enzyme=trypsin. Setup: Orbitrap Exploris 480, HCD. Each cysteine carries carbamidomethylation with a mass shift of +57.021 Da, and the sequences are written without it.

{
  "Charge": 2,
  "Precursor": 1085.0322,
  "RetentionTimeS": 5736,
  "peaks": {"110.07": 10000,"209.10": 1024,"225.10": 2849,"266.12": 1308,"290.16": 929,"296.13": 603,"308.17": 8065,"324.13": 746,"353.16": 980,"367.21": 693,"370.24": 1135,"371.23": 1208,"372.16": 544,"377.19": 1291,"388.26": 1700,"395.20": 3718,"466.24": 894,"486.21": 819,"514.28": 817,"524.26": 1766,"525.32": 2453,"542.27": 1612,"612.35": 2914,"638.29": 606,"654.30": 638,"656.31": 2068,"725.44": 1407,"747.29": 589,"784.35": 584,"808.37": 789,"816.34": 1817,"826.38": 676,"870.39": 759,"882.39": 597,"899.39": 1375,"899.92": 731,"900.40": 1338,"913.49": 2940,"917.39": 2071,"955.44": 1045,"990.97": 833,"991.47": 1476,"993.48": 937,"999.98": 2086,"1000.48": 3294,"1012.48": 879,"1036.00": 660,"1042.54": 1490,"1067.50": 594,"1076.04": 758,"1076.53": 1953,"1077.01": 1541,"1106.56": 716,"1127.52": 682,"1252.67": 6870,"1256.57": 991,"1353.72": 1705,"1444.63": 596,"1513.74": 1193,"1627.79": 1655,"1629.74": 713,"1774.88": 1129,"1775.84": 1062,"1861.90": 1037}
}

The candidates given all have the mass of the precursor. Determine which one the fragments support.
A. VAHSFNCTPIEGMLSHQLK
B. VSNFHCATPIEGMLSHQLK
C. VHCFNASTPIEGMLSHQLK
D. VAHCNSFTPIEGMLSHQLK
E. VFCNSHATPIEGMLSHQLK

Candidate A: VAHSFNCTPIEGMLSHQLK.

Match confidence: 0.99
Fragment assignments: 110.07 -> imm. H | 308.17 -> b3+ | 1252.67 -> y11+ | 395.20 -> b4+ | 1000.48 -> y17++ iso1 | 913.49 -> y8+ | 612.35 -> y5+ | 225.10 -> HS internal | 525.32 -> y4+ | 999.98 -> y17++ | 917.39 -> b8+ | 656.31 -> b6+ | 1076.53 -> precursor-NH3++ | 816.34 -> b7+ | 524.26 -> b5-H2O+ | 1353.72 -> y12+ | 388.26 -> y3+ | 1627.79 -> y14+ | 542.27 -> b5+ | 1042.54 -> y9+ | 991.47 -> y17-NH3++ | 899.39 -> b8-H2O+ | 266.12 -> HQ internal | 377.19 -> b4-H2O+ | 371.23 -> y3-NH3+ | 1513.74 -> y13+ | 370.24 -> y3-H2O+ | 955.44 -> b17++ | 1861.90 -> y16+ | 209.10 -> AH internal | 1256.57 -> b11+ | 353.16 -> SHQ internal | 290.16 -> b3-H2O+ | 466.24 -> LSHQ internal | 990.97 -> y17-H2O++ | 486.21 -> HSFN internal | 514.28 -> a5+ | 367.21 -> a4+ | 1127.52 -> b10+ | 296.13 -> AHS internal | 1444.63 -> b13+ | 372.16 -> HSF internal